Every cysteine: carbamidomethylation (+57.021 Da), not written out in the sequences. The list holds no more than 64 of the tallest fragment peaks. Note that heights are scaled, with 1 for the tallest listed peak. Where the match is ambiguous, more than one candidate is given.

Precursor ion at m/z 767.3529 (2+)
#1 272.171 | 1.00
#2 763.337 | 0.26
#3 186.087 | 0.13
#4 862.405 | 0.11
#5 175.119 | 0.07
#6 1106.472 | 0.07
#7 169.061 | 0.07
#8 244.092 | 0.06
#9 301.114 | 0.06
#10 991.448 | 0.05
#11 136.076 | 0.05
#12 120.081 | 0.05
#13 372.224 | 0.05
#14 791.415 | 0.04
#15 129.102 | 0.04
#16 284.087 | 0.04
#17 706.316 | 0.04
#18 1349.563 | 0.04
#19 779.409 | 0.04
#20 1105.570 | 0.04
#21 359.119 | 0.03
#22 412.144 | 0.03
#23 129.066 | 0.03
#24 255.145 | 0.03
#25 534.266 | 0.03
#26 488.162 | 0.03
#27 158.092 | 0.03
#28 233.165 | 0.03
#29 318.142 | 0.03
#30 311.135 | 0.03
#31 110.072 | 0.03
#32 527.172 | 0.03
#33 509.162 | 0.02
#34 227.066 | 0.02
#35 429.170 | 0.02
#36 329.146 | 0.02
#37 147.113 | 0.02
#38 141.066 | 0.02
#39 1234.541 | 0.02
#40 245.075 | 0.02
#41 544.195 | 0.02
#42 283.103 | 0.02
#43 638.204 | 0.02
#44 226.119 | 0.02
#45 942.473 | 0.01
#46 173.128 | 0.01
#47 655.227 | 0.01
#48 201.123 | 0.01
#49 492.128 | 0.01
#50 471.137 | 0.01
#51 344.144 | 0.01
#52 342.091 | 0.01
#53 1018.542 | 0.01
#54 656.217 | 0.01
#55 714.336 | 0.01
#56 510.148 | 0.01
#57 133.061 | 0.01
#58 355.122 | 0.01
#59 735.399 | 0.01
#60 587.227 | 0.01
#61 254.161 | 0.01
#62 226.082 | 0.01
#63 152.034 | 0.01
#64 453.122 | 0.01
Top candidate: NANEYYPYFPQK
Certainty: 99%
Runners-up: none in contention
PTMs: none
Monoisotopic mass: 1532.6936 Da
Error: -1.5 ppm
Cleavages seen: 6 of 11
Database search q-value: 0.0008
Neutral mass: 1532.691 Da
Stretches of unproven order: N1-A2, N3-E4, P7-F9, P10-Q11
Fragment assignments:
y1 147.113
y3 372.224
y6 779.409
y7 942.473
b2 186.087
b4 429.170
y1-H2O 129.102
b2-NH3 169.061
b3-NH3 283.103
b4-NH3 412.144
a2 158.092
imm F 120.081
imm Y 136.076

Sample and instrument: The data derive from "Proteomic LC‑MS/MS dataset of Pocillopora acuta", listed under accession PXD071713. organism=Pocillopora acuta. Conditions of this sample: material: whole larvae (pool of 10); time: stage 4 settler. Peptides were produced with trypsin as the protease. Spectra were recorded on Q Exactive HF using HCD fragmentation.